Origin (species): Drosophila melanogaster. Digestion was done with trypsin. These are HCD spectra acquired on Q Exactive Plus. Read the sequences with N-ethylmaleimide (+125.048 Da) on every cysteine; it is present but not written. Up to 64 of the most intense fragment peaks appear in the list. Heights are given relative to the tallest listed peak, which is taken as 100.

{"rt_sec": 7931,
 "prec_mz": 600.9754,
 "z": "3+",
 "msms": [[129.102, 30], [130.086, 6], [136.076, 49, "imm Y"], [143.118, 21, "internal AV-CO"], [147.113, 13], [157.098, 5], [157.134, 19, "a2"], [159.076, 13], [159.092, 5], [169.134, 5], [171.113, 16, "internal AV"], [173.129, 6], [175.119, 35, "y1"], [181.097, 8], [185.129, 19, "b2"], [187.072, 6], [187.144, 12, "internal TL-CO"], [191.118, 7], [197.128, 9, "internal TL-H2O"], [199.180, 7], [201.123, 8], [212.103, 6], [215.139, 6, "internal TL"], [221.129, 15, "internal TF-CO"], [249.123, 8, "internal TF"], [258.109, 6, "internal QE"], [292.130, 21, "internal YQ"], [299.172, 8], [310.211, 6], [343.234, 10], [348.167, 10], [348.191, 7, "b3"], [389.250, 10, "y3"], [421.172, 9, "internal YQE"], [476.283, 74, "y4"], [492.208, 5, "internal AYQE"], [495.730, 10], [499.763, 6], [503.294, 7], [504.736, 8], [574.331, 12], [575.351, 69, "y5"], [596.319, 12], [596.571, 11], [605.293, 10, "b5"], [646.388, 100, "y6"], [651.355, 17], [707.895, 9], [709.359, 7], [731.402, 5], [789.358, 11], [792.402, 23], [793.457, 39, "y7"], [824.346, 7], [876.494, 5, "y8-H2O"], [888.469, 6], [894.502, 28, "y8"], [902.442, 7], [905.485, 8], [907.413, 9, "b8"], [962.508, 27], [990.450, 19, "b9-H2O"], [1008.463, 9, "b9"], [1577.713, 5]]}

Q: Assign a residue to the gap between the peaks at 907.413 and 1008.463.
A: The gap is 101.050, which matches threonine (T), residue mass 101.048.

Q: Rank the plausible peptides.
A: IAYQESSQTFAVSTLR
ID confidence: 99%

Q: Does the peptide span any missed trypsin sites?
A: The peptide contains none.

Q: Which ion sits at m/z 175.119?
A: The ion observed at m/z 175.119 is y1. It represents the last residue (R), charge 1+.

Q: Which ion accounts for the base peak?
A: At m/z 646.388 the ion is y6, which denotes the last 6 residues (AVSTLR), charge 1+.

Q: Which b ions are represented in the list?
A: b2, b3, b5, b8 and b9.